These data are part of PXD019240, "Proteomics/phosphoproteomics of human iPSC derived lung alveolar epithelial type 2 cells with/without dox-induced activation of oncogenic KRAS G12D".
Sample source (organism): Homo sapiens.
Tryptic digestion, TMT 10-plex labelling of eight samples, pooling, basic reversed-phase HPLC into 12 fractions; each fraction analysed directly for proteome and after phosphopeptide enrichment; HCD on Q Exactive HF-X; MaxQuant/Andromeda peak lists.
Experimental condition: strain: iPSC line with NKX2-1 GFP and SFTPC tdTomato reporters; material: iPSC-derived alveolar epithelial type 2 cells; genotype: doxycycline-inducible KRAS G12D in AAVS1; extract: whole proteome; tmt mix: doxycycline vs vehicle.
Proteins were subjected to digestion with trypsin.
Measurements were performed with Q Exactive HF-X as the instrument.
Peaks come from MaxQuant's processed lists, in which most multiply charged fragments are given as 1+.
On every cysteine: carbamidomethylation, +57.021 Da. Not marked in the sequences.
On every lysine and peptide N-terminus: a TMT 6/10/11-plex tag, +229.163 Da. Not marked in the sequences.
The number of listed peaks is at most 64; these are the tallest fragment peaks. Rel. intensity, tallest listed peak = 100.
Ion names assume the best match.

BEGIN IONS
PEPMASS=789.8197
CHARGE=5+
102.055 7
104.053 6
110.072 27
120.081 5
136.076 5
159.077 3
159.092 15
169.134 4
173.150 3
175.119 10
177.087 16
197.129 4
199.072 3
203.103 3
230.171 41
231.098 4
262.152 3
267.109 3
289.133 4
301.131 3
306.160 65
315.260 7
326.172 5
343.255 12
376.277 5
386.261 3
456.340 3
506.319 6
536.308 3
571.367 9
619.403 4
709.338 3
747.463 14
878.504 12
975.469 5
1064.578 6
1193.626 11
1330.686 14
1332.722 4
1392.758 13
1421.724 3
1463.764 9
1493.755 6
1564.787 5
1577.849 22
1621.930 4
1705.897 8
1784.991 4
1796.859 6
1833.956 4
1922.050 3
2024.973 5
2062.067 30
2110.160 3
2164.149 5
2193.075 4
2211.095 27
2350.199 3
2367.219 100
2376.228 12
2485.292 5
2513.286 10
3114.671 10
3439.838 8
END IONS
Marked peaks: E immonium = 102.06, M immonium = 104.05, H immonium = 110.07, Y immonium = 136.08, y2-H2O = 159.08, W immonium = 159.09, y2 = 177.09, cleaved tag = 230.17, a1 = 315.26, internal-PVE = 326.17, b1 = 343.26, b2 = 506.32, b3 = 619.40, b4 = 747.46, b5 = 878.50, b6 = 1064.58, b7 = 1193.63, b8 = 1330.69, b9 = 1493.76, b10 = 1564.79, b14 = 2164.15, b16 = 2376.23, a17 = 2485.29, b17 = 2513.29, b20 = 3114.67, b23 = 3439.84
What it could be:
- LYLQMWEHYAAGNKPDHMIKPVEVTESA [almost certain, 99%]
Theoretical neutral mass: 3944.0573 Da; Error: +1.2 ppm; Bonds covered: 16 of 27; Organism: Homo sapiens; Residues the ladder does not order: A11-K14, P15-D16, M18-K20, P21-E23, V24-E26, S27-A28